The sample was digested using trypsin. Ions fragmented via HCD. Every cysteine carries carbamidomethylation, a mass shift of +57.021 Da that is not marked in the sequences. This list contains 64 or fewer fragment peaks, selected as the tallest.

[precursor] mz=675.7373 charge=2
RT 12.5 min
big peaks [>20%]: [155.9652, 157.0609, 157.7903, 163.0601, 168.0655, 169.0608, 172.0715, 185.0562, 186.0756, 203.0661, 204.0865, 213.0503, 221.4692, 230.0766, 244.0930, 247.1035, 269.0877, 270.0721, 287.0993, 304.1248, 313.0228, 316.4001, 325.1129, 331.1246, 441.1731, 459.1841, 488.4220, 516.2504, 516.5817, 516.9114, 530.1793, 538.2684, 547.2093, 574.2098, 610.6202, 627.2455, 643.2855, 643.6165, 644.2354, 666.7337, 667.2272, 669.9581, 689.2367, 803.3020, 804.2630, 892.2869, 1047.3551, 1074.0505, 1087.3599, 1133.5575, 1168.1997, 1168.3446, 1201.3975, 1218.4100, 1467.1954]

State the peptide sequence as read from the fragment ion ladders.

With m/z 675.7373 and charge 2+, the precursor has a neutral mass of 1349.460 Da.

y series, read from the C-terminus, starting from water plus a proton (19.018):
y2 247.1035: +228.0857 = a gap that could be M + P, or N + N
y3 304.1248: +57.0213 = G
y? 547.2093: +243.0845 = a gap that could be D + Q, or E + N, or G + W
y? 892.2869: +345.0776 = a gap of unknown composition
From the end of the y ladder to the whole peptide (MH+): 458.18 = a gap of unknown composition

b ladder from the N-terminus, baseline proton = 1.007:
b2 203.0661: +202.0588 = a gap that could be A + M, or D + S
b3 331.1246: +128.0585 = Q
b4 459.1841: +128.0595 = Q
b5 574.2098: +115.0257 = D
b6 689.2367: +115.0269 = D
b7 804.2630: +115.0263 = D
b? 1047.3551: +243.0921 = a gap that could be D + Q, or E + N, or G + W
b? 1218.4100: +171.0549 = a gap that could be G + N
The last b ion falls 114.05 short of MH+ minus water, which corresponds to N

Given the precursor mass, the b ion at 1218.4100 and the y ion at 247.1035 break bonds that are 114.04 apart: N

These singly charged ions give only part of the sequence: [202.0588]QQDDD[243.0921]GNN.

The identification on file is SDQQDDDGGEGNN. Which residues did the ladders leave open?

The gap of 202.0588 is SD, calculated 202.059.
The gap of 243.0921 is GGE, calculated 243.086.
Peptide mass: 1349.460 Da (calculated).

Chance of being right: 0.99
Assignments: 247.1035: y(2) | 304.1248: y(3) | 547.2093: y(6) | 892.2869: y(9) | 203.0661: b(2) | 331.1246: b(3) | 459.1841: b(4) | 574.2098: b(5) | 689.2367: b(6) | 804.2630: b(7) | 1047.3551: b(10) | 1218.4100: b(12) | 230.0766: y(2)-NH3 | 287.0993: y(3)-NH3 | 530.1793: y(6)-NH3 | 185.0562: b(2)-H2O | 441.1731: b(4)-H2O | 1201.3975: b(12)-NH3 | 666.7337: prec-H2O(2+) | 667.2272: prec-NH3(2+) | 172.0715: int. GN | 244.0930: int. DQ